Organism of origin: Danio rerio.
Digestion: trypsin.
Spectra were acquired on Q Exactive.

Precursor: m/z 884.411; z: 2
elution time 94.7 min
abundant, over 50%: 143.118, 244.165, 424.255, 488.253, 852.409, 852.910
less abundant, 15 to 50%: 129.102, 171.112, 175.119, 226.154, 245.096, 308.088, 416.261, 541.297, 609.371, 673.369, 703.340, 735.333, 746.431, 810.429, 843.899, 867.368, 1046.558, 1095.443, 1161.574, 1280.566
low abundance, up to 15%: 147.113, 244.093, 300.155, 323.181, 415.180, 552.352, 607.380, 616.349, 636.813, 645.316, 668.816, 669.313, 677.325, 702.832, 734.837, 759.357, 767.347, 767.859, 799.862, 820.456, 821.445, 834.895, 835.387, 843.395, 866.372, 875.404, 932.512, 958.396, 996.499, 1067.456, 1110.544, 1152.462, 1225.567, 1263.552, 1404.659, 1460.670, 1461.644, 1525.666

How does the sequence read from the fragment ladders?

Precursor record: m/z 884.411 | charge 2+ | neutral mass 1766.807 Da.

The y ladder begins at 19.018 (water plus a proton) and is read from the C-terminus:
y1 147.113: +128.095 = K
y2 244.165: +97.052 = P
y4 488.253: +244.088 = a gap that fits D + E, or M(+15.99) + P (order open)
y5 616.349: +128.096 = K
y6 673.369: +57.020 = G
y7 810.429: +137.060 = H
y8 996.499: +186.070 = W
y9 1110.544: +114.045 = N
y10 1225.567: +115.023 = D
The gap from the last y ion to the whole peptide (MH+) is 542.25, which corresponds to a gap, left open

The b ions, taken from the N-terminus, build up from a proton (1.007):
b2 171.112: +170.105 = a gap that fits A + V, or G + L/I (order open)
b3 300.155: +129.043 = E
b4 415.180: +115.025 = D
b(n) 958.396: +543.216 = a gap, left open
b(n) 1095.443: +137.047 = H
b(n) 1152.462: +57.019 = G
b(n) 1280.566: +128.104 = K

Given the precursor mass, the b ion at 415.180 and the y ion at 1225.567 break bonds that are 128.07 apart: Q

The steps fix <gap 170.105>EDQDNWHGK<gap 244.088>PK, where a mass stands for residues that they leave open.

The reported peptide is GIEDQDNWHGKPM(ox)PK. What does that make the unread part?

GI accounts for the 170.105 gap (calc. 170.106).
PM(ox) accounts for the 244.088 gap (calc. 244.088).
The peptide's calculated mass is 1766.805 Da.

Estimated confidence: 99%
Matched peaks:
* 147.113 = y1+
* 244.165 = y2+
* 488.253 = y4+
* 616.349 = y5+
* 673.369 = y6+
* 810.429 = y7+
* 996.499 = y8+
* 1110.544 = y9+
* 1225.567 = y10+
* 677.325 = y11++
* 734.837 = y12++
* 171.112 = b2+
* 300.155 = b3+
* 415.180 = b4+
* 958.396 = b8+
* 1095.443 = b9+
* 1152.462 = b10+
* 1280.566 = b11+
* 129.102 = y1-H2O+
* 226.154 = y2-H2O+
* 424.255 = y4-CH4SO+
* 552.352 = y5-CH4SO+
* 609.371 = y6-CH4SO+
* 746.431 = y7-CH4SO+
* 932.512 = y8-CH4SO+
* 1046.558 = y9-CH4SO+
* 1161.574 = y10-CH4SO+
* 668.816 = y11-NH3++
* 1404.659 = y12-CH4SO+
* 702.832 = y12-CH4SO++
* 1263.552 = b11-NH3+
* 143.118 = a2+
* 1067.456 = a9+
* 852.409 = prec-CH4SO++
* 875.404 = prec-H2O++
* 244.093 = internal-DQ
* 245.096 = internal-PM(ox)
* 323.181 = internal-HGK
* 669.313 = y11-NH3++ isotope
* 735.333 = y12++ isotope
* 852.910 = prec-CH4SO++ isotope